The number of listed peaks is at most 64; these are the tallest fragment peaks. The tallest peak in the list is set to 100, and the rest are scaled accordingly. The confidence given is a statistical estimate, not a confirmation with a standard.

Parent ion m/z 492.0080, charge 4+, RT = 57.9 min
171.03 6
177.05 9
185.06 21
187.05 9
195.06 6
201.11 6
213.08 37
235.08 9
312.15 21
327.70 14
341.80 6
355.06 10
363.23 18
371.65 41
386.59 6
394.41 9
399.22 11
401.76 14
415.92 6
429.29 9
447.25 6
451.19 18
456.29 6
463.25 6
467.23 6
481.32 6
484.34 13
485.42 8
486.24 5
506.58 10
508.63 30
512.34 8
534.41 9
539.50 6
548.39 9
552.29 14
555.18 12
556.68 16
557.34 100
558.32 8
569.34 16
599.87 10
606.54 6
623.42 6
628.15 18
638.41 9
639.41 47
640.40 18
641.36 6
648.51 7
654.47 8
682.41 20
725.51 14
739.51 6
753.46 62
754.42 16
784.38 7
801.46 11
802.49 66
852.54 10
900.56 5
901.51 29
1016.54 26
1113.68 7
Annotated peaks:
557.34	y9^2
802.49	y6
753.46	b8
639.41	y5
901.51	y7
1016.54	y8
185.06	y1
682.41	b7
451.19	y7^2
640.40	y5 M+1
569.34	b6
754.42	b8 M+1
401.76	y6^2
552.29	y4
484.34	a5
399.22	b4
852.54	b9 or y15^2
534.41	y4-H2O
548.39	y9-H2O^2
177.05	a2
187.05	b2-H2O
512.34	b5
784.38	y6-H2O
1113.68	y9
341.80	b7^2
481.32	y3
463.25	y3-H2O
Sequences that fit:
1. GFGHIGIAVPDVYSAC(cam)K(+8)R(+10) 99%
PTMs: carbamidomethylation on C16, a heavy SILAC label on K17 and a heavy SILAC label on R18 | Calculated monoisotopic mass: 1964.0057 Da | Mass error: -1.4 ppm | Share of listed intensity explained: 58% | Bonds covered: 13 of 17 | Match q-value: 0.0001 | Protein match: Lactoylglutathione lyase (GLO1, Q04760) | Protein's organism: Homo sapiens | Neutral mass: 1964.003 Da | Order not shown by the fragments: G1-H4, C16-K17

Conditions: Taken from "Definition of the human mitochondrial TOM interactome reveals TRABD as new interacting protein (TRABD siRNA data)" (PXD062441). The sample is from Homo sapiens. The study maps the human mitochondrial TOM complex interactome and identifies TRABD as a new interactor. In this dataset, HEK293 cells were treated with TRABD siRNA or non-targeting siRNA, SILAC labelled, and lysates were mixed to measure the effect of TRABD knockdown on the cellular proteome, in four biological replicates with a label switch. SILAC-labelled HEK293 Flp-In T-REx cells, siRNA knockdown for 72 h, equal lysate amounts mixed, urea lysis, reduction/alkylation, tryptic in-solution digestion; Vanquish Neo UHPLC coupled to Orbitrap Ascend Tribrid. Sample details: strain: HEK293 Flp-In T-REx; material: whole cell lysate; medium: SILAC DMEM high glucose with 10% dialyzed FBS; time: 72 h after siRNA transfection; silac mix: TRABD siRNA versus non-targeting siRNA. The protease here was trypsin. The instrument was Orbitrap Ascend, and the fragmentation method was HCD. Fragment m/z values are accurate only to about 0.5.